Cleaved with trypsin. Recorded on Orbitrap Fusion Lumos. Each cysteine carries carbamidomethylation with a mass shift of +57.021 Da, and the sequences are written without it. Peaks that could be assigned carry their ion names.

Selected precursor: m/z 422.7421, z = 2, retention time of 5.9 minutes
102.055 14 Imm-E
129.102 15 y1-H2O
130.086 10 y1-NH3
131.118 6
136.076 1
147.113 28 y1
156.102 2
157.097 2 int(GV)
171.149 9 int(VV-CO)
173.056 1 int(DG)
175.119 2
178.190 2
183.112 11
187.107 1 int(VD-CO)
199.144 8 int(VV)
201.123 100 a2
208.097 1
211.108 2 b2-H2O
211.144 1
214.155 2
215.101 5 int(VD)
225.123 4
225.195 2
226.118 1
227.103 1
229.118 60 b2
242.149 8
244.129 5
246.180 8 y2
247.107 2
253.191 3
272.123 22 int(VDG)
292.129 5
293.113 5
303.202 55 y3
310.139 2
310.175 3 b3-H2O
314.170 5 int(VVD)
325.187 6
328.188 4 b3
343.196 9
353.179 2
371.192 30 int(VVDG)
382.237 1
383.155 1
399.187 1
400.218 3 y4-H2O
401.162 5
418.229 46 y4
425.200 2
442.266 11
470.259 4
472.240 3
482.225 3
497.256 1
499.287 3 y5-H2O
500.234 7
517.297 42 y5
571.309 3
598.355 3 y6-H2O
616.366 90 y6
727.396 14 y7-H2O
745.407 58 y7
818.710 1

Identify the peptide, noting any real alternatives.
1) VEVVDGVK (prob. 99%)

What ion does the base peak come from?
m/z: 201.123 | Ion: a2 | Description: the first 2 residues (VE), charge 1+, minus CO

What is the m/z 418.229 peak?
What appears at m/z 418.229 is y4, namely the last 4 residues (DGVK), charge 1+.

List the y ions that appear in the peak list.
y1, y2, y3, y4, y5, y6 and y7.

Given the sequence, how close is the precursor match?
Referenced to the computed m/z of 422.7424, the error is -0.6 ppm.